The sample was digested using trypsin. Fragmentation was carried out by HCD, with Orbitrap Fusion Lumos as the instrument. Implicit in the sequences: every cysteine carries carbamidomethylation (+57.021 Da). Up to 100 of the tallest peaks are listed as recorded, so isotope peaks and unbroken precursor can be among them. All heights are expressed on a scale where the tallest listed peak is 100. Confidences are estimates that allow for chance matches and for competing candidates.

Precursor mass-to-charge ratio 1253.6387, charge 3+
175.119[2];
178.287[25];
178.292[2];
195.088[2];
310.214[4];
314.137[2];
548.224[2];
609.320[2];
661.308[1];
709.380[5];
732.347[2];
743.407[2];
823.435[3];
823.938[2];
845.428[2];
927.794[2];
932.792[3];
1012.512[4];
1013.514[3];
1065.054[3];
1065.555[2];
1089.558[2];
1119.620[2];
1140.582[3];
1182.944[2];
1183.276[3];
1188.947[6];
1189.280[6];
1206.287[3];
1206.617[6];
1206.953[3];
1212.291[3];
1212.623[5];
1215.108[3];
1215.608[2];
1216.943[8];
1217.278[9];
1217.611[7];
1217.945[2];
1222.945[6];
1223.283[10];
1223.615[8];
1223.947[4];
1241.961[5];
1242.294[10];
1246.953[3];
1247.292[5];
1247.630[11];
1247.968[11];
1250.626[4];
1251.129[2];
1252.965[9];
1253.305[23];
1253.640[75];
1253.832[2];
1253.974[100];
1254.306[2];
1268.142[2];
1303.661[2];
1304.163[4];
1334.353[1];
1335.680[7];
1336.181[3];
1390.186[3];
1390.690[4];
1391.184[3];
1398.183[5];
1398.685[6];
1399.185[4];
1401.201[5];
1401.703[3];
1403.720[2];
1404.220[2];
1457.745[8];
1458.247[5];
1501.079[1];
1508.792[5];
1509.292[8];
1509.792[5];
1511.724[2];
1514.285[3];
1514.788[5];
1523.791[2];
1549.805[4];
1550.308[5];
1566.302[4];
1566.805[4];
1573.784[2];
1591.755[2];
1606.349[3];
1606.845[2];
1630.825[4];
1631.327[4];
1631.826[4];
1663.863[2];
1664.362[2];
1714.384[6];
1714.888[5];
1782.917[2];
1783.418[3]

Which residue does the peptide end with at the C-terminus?
R = arginine.

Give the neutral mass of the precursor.
Take the m/z, subtract 1.00728, multiply what remains by 3, and you get 3757.894 Da.

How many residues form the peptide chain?
The peptide has 35 residues.

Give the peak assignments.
[(175.119, "y1 +R"), (609.320, "y10++"), (709.380, "y12++ +SI"), (823.435, "y14++ +ID"), (1065.054, "y19++"), (1250.626, "y23++"), (1335.680, "y25++ +GL"), (1401.201, "y26++ +M"), (1457.745, "y27++ +I"), (1514.285, "y28++ +I"), (1549.805, "y29++ +A"), (1606.349, "y30++ +I"), (1714.384, "y32++ +TD"), (1782.917, "y33++ +H"), (1188.947, "y33+++"), (195.088, "b2 +GH"), (548.224, "b5 +HTD"), (661.308, "b6 +I"), (732.347, "b7 +A"), (845.428, "b8 +I"), (1089.558, "b10 +IM"), (1630.825, "b16"), (1215.108, "b24++"), (1663.863, "b32++"), (314.137, "b3-H2O"), (1253.640, "prec+++"), (823.938, "y14++ iso1"), (1065.555, "y19++ iso1"), (1189.280, "y33+++ iso1"), (1215.608, "b24++ iso1"), (1251.129, "y23++ iso1"), (1253.974, "prec+++ iso1"), (1254.306, "prec+++ iso2"), (1336.181, "y25++ iso1"), (1401.703, "y26++ iso1"), (1458.247, "y27++ iso1"), (1514.788, "y28++ iso1"), (1550.308, "y29++ iso1"), (1606.845, "y30++ iso1"), (1631.826, "b16 iso1"), (1664.362, "b32++ iso1"), (1714.888, "y32++ iso1"), (1783.418, "y33++ iso1")]

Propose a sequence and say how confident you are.
GHHTDIAIIMGLAGNEPATVDIDSIPGFIRDVEER
ID confidence: 0.99
Alternatives: -